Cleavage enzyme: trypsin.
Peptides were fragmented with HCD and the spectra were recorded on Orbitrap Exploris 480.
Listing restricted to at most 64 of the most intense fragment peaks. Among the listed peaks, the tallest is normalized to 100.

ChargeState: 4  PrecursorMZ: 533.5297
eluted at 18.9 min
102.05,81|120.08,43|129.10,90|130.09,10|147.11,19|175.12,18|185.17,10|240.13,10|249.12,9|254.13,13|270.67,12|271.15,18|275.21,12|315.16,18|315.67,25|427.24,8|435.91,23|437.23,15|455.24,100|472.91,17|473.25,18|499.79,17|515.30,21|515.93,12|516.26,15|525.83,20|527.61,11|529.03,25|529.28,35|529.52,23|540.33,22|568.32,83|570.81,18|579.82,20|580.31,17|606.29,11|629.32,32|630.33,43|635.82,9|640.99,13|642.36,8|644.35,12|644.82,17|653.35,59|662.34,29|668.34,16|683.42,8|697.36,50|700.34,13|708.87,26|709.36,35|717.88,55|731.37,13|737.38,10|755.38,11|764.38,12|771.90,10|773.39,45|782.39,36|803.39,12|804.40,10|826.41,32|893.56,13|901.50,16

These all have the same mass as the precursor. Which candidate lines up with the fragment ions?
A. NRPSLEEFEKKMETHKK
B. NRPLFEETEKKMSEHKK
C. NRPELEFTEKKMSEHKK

The answer is A.

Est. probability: 99%
Fragment matches:
147.11  y1
275.21  y2
642.36  y5
773.39  y6
901.50  y7
515.30  y8²⁺
579.82  y9²⁺
653.35  y10²⁺
435.91  y10³⁺
717.88  y11²⁺
782.39  y12²⁺
271.15  b2
455.24  b4
568.32  b5
697.36  b6
826.41  b7
662.34  b16³⁺
129.10  y1-H2O
130.09  y1-NH3
755.38  y6-H2O
570.81  y9-H2O²⁺
644.35  y10-H2O²⁺
708.87  y11-H2O²⁺
709.36  y11-NH3²⁺
254.13  b2-NH3
437.23  b4-H2O
427.24  a4
540.33  a5
529.03  prec-H2O⁴⁺
529.28  prec-NH3⁴⁺
102.05  imm E
120.08  imm F